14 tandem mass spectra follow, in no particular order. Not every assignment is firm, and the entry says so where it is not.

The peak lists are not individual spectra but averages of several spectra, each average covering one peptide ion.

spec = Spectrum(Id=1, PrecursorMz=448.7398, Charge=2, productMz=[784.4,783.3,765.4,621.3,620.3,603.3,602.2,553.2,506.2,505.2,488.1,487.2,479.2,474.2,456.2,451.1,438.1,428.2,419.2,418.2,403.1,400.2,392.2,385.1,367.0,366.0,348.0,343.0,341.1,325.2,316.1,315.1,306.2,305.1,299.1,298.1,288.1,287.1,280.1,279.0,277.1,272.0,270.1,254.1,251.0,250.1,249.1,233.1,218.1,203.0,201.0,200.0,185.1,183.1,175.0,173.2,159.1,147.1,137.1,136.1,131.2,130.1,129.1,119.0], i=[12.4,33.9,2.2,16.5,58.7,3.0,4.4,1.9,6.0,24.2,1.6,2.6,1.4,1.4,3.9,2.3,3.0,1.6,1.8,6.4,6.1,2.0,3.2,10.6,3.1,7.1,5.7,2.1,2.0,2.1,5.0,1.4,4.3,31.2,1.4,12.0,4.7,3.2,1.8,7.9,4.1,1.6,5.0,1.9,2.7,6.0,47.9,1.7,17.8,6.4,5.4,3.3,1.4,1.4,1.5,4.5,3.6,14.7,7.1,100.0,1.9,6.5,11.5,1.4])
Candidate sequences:
  LYDSLSAK (99%)
Monoisotopic mass: 895.4651 Da
Fragment annotation: 136.1 (immonium Y), 620.3 (y6), 249.1 (a2), 783.3 (y7), 305.1 (y3), 505.2 (y5), 218.1 (y2), 621.3 (y6 isotope), 147.1 (y1), 784.4 (y7 isotope), 129.1 (y1-H2O), 418.2 (y4), 506.2 (y5 isotope), 288.1 (y3-NH3), 602.2 (y6-H2O), 277.1 (b2), 287.1 (y3-H2O), 487.2 (y5-H2O), 765.4 (y7-H2O), 400.2 (y4-H2O), 419.2 (y4 isotope)

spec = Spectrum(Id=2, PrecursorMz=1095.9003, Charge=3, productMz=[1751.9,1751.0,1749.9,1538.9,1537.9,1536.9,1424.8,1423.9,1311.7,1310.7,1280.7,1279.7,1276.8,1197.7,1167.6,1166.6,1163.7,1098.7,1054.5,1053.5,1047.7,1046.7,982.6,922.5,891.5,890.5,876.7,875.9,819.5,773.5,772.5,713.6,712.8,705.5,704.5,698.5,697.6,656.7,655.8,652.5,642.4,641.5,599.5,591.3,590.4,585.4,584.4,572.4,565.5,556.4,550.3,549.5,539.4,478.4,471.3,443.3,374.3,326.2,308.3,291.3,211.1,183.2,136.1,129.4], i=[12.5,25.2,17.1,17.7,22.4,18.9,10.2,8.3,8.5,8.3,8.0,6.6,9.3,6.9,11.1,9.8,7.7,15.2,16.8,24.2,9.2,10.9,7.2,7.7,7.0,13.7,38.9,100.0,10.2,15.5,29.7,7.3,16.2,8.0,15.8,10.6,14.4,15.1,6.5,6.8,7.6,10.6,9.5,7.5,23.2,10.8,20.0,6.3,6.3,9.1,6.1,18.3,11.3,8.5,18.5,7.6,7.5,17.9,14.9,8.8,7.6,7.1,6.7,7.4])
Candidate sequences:
  LGHGIYMPLDVNLLPPLYLIYADNPSDSGK (99%)
Monoisotopic mass: 3284.6791 Da
Fragment annotation: 875.9 (y16^2+), 772.5 (b7), 1053.5 (y10), 590.4 (y6), 1537.9 (y14-H2O), 1536.9 (b14), 549.5 (b10^2+), 1538.9 (y14-H2O isotope), 1749.9 (y16), 1054.5 (y10 isotope), 712.8 (b13^2+), 704.5 (y7), 773.5 (b7 isotope), 308.3 (b3), 890.5 (y9), 641.5 (b6), 819.5 (y8), 1424.8 (y13-H2O), 1166.6 (y11), 291.3 (y3), 1311.7 (b12 isotope), 478.4 (b5), 1423.9 (b13), 1310.7 (b12), 705.5 (y7 isotope), 922.5 (b17^2+), 591.3 (y6 isotope), 982.6 (b9), 183.2 (b4^2+), 891.5 (y9 isotope), 136.1 (immonium Y), 1279.7 (y12), 572.4 (y6-H2O)

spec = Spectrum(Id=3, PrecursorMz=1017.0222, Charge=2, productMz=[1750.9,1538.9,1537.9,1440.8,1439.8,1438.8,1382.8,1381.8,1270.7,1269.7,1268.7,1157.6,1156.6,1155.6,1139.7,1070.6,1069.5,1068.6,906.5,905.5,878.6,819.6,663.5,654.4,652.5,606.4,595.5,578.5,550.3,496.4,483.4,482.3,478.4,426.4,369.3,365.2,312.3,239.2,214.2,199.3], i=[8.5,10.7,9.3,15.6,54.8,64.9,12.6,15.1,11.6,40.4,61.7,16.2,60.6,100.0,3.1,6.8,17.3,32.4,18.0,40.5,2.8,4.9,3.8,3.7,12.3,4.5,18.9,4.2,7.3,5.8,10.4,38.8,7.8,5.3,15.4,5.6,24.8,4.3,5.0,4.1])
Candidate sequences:
  LGLPDVGLISYGEMIDQGR (90%)
Monoisotopic mass: 2032.0299 Da
Fragment annotation: 1155.6 (y10), 1438.8 (y13), 1268.7 (y11), 1156.6 (y10 isotope), 1439.8 (y13 isotope), 905.5 (y8), 1269.7 (y11 isotope), 1068.6 (y9), 595.5 (b6), 906.5 (y8 isotope), 1069.5 (y9 isotope), 1381.8 (y12), 1382.8 (y12 isotope), 652.5 (b7), 1538.9 (y14 isotope), 1537.9 (y14), 478.4 (b5-H2O), 496.4 (b5), 214.2 (y2-H2O), 878.6 (b9)

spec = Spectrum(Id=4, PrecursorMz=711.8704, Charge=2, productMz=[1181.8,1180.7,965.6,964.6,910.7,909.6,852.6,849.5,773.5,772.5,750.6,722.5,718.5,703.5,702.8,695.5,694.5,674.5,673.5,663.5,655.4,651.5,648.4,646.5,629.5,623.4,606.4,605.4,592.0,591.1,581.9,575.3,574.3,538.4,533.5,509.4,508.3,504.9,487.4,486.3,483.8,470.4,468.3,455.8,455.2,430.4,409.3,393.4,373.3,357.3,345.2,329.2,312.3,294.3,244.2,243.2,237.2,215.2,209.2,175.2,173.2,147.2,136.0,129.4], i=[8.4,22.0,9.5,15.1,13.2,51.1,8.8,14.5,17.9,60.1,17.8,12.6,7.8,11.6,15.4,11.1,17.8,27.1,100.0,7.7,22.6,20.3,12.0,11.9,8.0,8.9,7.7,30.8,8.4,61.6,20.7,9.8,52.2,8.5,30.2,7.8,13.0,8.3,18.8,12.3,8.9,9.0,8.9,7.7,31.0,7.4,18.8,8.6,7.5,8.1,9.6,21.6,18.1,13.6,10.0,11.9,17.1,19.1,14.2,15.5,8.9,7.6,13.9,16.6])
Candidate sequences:
  LEN(deam)GVHVVSGTPGR (99%)
Monoisotopic mass: 1421.7263 Da
Fragment annotation: 673.5 (y7), 591.1 (y12^2+), 772.5 (y8), 574.3 (y6), 909.6 (y9), 455.2 (y9^2+), 533.5 (y11^2+), 674.5 (y7 isotope), 655.4 (y7-H2O or y13^2+), 1180.7 (y12), 329.2 (y3), 651.5 (b6), 215.2 (a2 or y2-NH3), 487.4 (y5), 312.3 (y3-NH3), 773.5 (y8 isotope), 750.6 (b7), 175.2 (y1), 702.8 (parent-H2O^2+), 849.5 (b8), 910.7 (y9 isotope), 486.3 (a5), 243.2 (b2), 575.3 (y6 isotope), 623.4 (a6), 1181.8 (y12 isotope), 504.9 (y10^2+), 430.4 (y4)

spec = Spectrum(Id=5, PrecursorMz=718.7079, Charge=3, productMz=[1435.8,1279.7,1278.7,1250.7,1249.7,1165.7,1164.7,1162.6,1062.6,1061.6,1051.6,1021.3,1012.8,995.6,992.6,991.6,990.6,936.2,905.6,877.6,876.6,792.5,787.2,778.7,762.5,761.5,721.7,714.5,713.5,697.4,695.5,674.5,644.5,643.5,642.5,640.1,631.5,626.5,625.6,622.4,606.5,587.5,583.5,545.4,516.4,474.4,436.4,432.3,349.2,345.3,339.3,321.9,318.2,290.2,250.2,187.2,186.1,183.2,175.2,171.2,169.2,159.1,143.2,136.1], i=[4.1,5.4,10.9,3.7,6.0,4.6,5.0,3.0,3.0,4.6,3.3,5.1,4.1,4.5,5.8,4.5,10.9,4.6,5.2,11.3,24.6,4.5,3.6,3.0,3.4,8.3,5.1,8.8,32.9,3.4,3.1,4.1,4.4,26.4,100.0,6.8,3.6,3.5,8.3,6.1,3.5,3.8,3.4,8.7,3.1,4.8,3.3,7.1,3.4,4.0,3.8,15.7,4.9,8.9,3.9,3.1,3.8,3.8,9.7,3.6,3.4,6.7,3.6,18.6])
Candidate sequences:
  LGIGQLHWSTANYAPLQER (99%)
Monoisotopic mass: 2153.1018 Da
Fragment annotation: 642.5 (y5), 713.5 (y6), 643.5 (y5 isotope), 876.6 (y7), 136.1 (immonium Y), 321.9 (y5^2+), 877.6 (y7 isotope), 990.6 (y8), 1278.7 (b12), 175.2 (y1), 714.5 (y6 isotope), 545.4 (y4), 625.6 (y11^2+), 432.3 (y3), 640.1 (b12^2+), 159.1 (immonium W), 1249.7 (y11), 1279.7 (b12 isotope), 905.6 (b8), 721.7 (b13^2+), 1021.3 (y18^2+), 1164.7 (b11), 1165.7 (b11 isotope), 936.2 (y16^2+), 1061.6 (y9), 991.6 (y8 isotope), 1435.8 (y12), 1250.7 (y11 isotope), 171.2 (b2), 787.2 (y13^2+), 695.5 (y6-H2O), 1162.6 (y10), 1062.6 (y9 isotope)

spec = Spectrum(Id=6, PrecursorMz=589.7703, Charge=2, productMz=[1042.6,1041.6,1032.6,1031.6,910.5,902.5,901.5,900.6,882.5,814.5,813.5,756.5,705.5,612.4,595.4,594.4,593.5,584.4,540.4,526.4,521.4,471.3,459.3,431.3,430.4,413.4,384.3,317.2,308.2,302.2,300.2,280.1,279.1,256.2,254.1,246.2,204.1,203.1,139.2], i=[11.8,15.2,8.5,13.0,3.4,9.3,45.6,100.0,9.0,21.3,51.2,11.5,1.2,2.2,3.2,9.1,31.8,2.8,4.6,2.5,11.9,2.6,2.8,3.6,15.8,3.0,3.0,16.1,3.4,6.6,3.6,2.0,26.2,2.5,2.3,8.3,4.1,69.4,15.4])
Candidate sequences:
  M(ox)MSGYYLAAR (90%)
  MM(ox)SGYYLAAR (10%)
Monoisotopic mass: 1177.5260 Da
Fragment annotation for the leading candidate: 900.6 (y8), 813.5 (y7), 901.5 (y8 isotope), 593.5 (y5), 279.1 (b2), 814.5 (y7 isotope), 317.2 (y3), 430.4 (y4), 1031.6 (y9), 756.5 (y6), 594.4 (y5 isotope), 882.5 (y8-H2O), 1032.6 (y9 isotope), 246.2 (y2), 300.2 (y3-NH3), 431.3 (y4 isotope), 413.4 (y4-NH3)

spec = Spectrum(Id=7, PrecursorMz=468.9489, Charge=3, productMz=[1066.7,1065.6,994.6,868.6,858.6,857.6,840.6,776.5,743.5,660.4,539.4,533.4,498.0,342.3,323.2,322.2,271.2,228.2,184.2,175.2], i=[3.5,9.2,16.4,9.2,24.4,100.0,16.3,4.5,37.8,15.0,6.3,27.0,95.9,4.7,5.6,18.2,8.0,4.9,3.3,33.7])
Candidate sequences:
  LILAHNNLEVLR (99%)
Monoisotopic mass: 1403.8249 Da
Fragment annotation: 857.6 (y7), 498.0 (y8^2+), 743.5 (y6), 175.2 (y1), 533.4 (y9^2+), 858.6 (y7 isotope), 322.2 (b3-H2O), 994.6 (y8), 840.6 (y7-NH3), 1065.6 (y9), 271.2 (y2-NH3), 776.5 (b7), 1066.7 (y9 isotope)

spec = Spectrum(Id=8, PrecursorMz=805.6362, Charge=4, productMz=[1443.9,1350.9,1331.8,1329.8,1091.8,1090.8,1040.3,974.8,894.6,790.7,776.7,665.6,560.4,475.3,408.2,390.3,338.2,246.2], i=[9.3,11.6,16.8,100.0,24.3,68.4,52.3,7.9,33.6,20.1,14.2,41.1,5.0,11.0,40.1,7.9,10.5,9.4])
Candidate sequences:
  N(deam)EYLAGDEFTLADLSHLPNSHYIVNTER (60%)
  NEYLAGDEFTLADLSHLPN(deam)SHYIVNTER (20%)
  NEYLAGDEFTLADLSHLPNSHYIVN(deam)TER (10%)
Fragment annotation for the leading candidate: 1329.8 (y11), 1090.8 (y19^2+), 1040.3 (y18^2+), 665.6 (y11^2+), 408.2 (b3), 894.6 (y7), 790.7 (y13^2+), 776.7 (y20^3+), 390.3 (b3-H2O), 974.8 (y17-H2O^2+)

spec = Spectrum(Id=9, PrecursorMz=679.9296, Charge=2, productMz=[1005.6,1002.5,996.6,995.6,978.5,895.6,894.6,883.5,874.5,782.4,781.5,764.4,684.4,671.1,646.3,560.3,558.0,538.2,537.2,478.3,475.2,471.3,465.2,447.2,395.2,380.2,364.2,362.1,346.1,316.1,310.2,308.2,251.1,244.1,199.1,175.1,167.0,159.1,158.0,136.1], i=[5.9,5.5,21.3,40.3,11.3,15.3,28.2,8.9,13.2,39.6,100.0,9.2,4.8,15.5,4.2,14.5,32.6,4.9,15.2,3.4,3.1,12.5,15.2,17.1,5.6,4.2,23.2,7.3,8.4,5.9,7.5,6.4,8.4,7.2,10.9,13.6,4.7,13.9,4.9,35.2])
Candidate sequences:
  LLHTLPLPSVLR (99%)
Monoisotopic mass: 1357.8446 Da
Fragment annotation: 781.5 (y7), 995.6 (y9), 782.4 (y7 isotope), 558.0 (y10-H2O^2+), 894.6 (y8), 364.2 (b3), 996.6 (y9 isotope), 447.2 (b4-H2O), 671.1 (parent-H2O^2+), 895.6 (y8 isotope), 465.2 (b4), 560.3 (b5-H2O), 175.1 (y1), 978.5 (y9-NH3), 199.1 (a2), 764.4 (y7-NH3), 346.1 (b3-H2O), 158.0 (y1-NH3), 684.4 (y6)

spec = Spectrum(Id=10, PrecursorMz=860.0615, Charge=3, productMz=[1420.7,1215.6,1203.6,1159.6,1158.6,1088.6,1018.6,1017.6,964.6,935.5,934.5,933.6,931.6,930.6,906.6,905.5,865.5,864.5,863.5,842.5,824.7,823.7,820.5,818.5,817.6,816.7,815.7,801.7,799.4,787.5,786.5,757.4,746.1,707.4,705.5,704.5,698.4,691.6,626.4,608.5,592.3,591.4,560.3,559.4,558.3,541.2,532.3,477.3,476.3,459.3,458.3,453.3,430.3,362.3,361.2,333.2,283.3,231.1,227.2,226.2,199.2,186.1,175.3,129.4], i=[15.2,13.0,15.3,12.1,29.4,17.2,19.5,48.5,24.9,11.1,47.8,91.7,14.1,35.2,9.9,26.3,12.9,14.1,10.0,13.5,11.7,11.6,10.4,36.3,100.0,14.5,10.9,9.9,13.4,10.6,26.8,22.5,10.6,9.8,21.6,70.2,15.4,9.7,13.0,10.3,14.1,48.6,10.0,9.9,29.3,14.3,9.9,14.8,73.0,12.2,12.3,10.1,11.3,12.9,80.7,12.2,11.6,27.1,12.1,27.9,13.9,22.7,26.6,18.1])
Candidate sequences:
  LLFHDC(cam)FPQGC(cam)DASILLDN(deam)GER (99%)
Monoisotopic mass: 2577.1628 Da
Fragment annotation: 817.6 (y7), 933.6 (b7), 361.2 (y3), 476.3 (y4), 704.5 (y6), 591.4 (y5), 1017.6 (y9), 934.5 (b7 isotope), 818.5 (y7 isotope), 930.6 (y8), 1158.6 (b9), 786.5 (b6), 175.3 (y1), 905.5 (a7), 705.5 (y6 isotope), 1018.6 (y9 isotope), 1088.6 (y10), 1203.6 (y11), 1420.7 (y13), 477.3 (y4 isotope), 592.3 (y5 isotope), 931.6 (y8 isotope), 1215.6 (b10), 626.4 (b5), 362.3 (y3 isotope), 458.3 (y4-H2O), 1159.6 (b9 isotope), 823.7 (y15^2+), 746.1 (b12^2+), 787.5 (b6 isotope), 608.5 (b10^2+ or b5-H2O)

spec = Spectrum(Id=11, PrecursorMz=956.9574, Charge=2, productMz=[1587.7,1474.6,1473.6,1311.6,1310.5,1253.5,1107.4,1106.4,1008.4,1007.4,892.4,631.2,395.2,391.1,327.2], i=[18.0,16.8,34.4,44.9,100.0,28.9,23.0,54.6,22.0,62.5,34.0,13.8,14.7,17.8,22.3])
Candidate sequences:
  LVLNYGFVDEDNPFDR (90%)
Monoisotopic mass: 1911.9003 Da
Fragment annotation: 1310.5 (y11), 1007.4 (y8), 1106.4 (y9), 1311.6 (y11 isotope), 1473.6 (y12), 892.4 (y7), 1253.5 (y10), 1107.4 (y9 isotope), 1008.4 (y8 isotope), 1587.7 (y13), 1474.6 (y12 isotope), 631.2 (y5-NH3)

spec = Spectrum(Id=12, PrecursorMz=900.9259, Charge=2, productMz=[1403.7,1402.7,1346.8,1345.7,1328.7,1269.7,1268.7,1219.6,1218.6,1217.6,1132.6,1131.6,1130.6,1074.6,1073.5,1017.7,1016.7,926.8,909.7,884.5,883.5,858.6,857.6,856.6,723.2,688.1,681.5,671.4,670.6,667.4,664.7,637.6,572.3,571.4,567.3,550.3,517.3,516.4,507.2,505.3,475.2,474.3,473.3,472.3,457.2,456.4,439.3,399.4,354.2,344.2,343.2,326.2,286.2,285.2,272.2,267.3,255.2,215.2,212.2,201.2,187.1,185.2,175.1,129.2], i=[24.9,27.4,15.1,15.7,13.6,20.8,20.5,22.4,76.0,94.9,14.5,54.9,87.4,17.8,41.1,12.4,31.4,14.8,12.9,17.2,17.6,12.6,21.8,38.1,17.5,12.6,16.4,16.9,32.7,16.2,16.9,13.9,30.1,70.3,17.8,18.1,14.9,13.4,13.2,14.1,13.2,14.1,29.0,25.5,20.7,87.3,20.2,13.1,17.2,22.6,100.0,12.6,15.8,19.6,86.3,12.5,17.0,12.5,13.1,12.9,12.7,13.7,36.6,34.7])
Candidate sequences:
  LGNNGQSGGC(cam)WVDIAPR (99%)
Monoisotopic mass: 1799.8373 Da | Taxon: Zea mays
Fragment annotation: 343.2 (y3), 1217.6 (y11), 1130.6 (y10), 456.4 (y4 or b5), 272.2 (y2), 1218.6 (y11 isotope), 571.4 (y5), 1073.5 (y9), 856.6 (y7), 175.1 (y1), 670.6 (y6), 1016.7 (y8), 572.3 (y5 isotope), 1402.7 (y13), 1403.7 (y13 isotope), 857.6 (y7 isotope), 439.3 (b5-NH3 or y4-NH3), 285.2 (b3), 567.3 (b6-NH3), 1074.6 (y9 isotope), 255.2 (y2-NH3), 1345.7 (y12 or b13), 1328.7 (b13-NH3 or y12-NH3), 399.4 (b4), 326.2 (y3-NH3), 267.3 (b3-H2O), 1017.7 (y8 isotope)

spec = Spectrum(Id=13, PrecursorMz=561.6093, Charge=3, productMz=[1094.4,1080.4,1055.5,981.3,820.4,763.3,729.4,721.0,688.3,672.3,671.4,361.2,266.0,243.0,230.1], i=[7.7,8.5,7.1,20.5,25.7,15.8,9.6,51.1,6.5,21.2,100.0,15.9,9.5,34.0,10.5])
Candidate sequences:
  NQVGDNYYRPDLTK (90%)
Monoisotopic mass: 1681.8060 Da
Fragment annotation: 671.4 (y11^2+), 721.0 (y12^2+), 243.0 (b2), 361.2 (y3), 763.3 (a7), 230.1 (y2-H2O), 729.4 (y6), 1055.5 (y8)

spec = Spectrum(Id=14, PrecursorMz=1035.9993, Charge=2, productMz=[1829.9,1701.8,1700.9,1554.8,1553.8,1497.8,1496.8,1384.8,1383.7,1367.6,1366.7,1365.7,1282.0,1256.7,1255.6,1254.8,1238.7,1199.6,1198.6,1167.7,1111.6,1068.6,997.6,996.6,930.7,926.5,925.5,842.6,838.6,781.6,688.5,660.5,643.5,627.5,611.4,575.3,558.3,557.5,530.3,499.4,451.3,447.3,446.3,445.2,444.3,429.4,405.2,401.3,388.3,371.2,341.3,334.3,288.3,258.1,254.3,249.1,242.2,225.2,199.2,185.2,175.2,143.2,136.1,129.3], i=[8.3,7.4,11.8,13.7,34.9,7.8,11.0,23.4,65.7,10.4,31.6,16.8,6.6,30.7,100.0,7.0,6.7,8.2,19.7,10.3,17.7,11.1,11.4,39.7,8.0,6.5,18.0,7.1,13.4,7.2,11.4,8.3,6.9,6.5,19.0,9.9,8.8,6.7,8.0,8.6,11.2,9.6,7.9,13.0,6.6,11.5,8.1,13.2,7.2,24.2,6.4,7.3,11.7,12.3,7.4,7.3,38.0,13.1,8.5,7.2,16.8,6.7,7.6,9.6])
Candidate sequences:
  LQEFGIQGSDASNIC(cam)YLR (99%)
Monoisotopic mass: 2069.9840 Da
Fragment annotation: 1255.6 (y11), 1383.7 (y12), 996.6 (y8), 242.2 (b2), 1553.8 (y14), 1366.7 (y12-NH3), 1256.7 (y11 isotope), 371.2 (b3), 1384.8 (y12 isotope), 1198.6 (y10), 611.4 (y4), 925.5 (y7), 1111.6 (y9), 175.2 (y1), 1365.7 (y12-H2O), 1554.8 (y14 isotope), 838.6 (y6), 225.2 (b2-NH3), 1700.9 (y15), 288.3 (y2), 688.5 (b6), 997.6 (y8 isotope), 451.3 (y3), 1496.8 (y13), 1367.6 (y12-NH3 isotope), 575.3 (b5), 558.3 (b5-NH3), 660.5 (a6), 1829.9 (y16), 1199.6 (y10 isotope), 1497.8 (y13 isotope), 136.1 (immonium Y), 1701.8 (y15 isotope), 557.5 (b5-H2O), 1238.7 (y11-NH3), 926.5 (y7 isotope)

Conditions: Species: Zea mays. Which fragmentation method? HCD. Fragments were measured at unit resolution, so match them within 0.5 m/z.